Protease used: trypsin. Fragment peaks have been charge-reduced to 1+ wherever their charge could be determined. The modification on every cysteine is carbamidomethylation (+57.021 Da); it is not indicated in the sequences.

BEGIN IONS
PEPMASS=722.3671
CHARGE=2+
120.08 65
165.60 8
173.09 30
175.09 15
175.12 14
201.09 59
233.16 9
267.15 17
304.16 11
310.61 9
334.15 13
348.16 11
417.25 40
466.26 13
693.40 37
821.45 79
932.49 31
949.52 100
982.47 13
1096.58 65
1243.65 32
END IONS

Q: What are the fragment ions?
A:
- 175.12: y(1) +R
- 304.16: y(2) +E
- 417.25: y(3) +L
- 693.40: y(5) +YI
- 821.45: y(6) +Q
- 949.52: y(7) +Q
- 1096.58: y(8) +F
- 1243.65: y(9) +F
- 201.09: b(2) +AE
- 348.16: b(3) +F
- 932.49: y(7)-NH3
- 466.26: y(7)-H2O(2+)
- 173.09: a(2)
- 120.08: immonium F

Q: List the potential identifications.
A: AEFFQQYILER, probability 99%

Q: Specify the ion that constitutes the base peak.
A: The ion at m/z 949.52 is y(7), corresponding to the last 7 residues (QQYILER), charge 1+.